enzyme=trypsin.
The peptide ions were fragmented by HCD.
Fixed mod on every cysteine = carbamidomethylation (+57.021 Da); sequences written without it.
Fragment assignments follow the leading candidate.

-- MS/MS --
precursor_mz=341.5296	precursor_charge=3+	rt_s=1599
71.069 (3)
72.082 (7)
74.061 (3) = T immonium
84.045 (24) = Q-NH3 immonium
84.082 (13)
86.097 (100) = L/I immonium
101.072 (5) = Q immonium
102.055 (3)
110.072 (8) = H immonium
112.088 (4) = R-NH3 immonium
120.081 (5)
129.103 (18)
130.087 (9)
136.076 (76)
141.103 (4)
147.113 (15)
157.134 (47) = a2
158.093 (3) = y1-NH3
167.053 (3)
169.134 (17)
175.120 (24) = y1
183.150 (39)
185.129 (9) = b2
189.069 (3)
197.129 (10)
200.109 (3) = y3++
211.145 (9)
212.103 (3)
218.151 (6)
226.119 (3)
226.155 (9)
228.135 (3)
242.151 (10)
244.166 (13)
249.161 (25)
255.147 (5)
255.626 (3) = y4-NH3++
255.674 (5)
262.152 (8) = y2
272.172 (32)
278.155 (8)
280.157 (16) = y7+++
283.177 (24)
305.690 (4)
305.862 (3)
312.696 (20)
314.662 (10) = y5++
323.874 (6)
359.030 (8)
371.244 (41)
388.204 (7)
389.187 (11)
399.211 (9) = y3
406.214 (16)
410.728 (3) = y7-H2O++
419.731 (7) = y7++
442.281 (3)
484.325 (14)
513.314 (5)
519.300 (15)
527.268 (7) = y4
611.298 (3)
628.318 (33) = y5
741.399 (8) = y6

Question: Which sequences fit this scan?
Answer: ALPITQHSR (0.99)